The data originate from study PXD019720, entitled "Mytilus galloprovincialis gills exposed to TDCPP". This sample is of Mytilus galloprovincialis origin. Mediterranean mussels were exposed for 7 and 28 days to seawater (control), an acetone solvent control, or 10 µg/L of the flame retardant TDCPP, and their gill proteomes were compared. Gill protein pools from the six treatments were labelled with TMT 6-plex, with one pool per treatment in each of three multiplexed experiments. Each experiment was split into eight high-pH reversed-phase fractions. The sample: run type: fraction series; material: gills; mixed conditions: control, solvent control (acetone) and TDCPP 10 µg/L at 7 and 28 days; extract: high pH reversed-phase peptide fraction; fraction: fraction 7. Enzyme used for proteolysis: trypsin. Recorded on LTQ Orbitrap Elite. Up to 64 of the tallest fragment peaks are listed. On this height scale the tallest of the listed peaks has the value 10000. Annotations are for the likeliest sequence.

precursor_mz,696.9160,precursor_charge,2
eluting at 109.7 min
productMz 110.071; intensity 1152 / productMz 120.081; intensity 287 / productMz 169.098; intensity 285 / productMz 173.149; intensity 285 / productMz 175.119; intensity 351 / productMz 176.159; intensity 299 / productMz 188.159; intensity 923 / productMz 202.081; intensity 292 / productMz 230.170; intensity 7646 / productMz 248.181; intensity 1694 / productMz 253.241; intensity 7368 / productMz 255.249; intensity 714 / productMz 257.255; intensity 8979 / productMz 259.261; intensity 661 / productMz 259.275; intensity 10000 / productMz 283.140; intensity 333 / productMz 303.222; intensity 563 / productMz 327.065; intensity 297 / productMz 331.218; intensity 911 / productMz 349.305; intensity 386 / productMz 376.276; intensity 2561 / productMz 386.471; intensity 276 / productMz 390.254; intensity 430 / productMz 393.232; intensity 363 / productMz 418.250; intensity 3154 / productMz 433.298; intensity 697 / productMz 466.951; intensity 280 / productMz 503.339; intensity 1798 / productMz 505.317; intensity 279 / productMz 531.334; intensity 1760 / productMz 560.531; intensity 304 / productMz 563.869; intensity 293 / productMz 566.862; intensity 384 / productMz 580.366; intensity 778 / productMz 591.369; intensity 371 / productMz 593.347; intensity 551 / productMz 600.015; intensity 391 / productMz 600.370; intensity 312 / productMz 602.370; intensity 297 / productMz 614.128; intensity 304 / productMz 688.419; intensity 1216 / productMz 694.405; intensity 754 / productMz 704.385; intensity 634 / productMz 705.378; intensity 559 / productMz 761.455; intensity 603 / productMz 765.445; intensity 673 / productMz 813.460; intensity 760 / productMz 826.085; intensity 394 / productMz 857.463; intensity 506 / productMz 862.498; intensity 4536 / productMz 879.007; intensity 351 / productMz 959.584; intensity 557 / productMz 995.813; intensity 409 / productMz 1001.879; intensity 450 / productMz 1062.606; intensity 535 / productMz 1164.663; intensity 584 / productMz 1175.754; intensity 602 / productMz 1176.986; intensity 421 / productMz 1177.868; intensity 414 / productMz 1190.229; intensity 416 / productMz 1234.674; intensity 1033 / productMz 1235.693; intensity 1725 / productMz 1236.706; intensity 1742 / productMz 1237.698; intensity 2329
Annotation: 230.170 is tag ion, 862.498 is y6, 418.250 is b2, 376.276 is y1, 503.339 is a3, 531.334 is b3, 331.218 is b1, 580.366 is y3, 813.460 is b6, 694.405 is y4, 433.298 is y2, 765.445 is y5, 303.222 is a1, 1062.606 is y8, 390.254 is a2, 283.140 is internal PAN, 120.081 is imm(F)
Assignment: (+229.16)-TSLPANFGK(+229.16) 99%
Modifications: a TMT 6/10/11-plex tag on the N-terminus and a TMT 6/10/11-plex tag on K9
Elemental formula: C58[13C]8H107N13[15N]2O17
Monoisotopic mass: 1391.8178 Da
Intensity explained: 35%
Taxon: Mytilus galloprovincialis
Precursor neutral mass: 1391.817 Da
Stretches of unproven order: none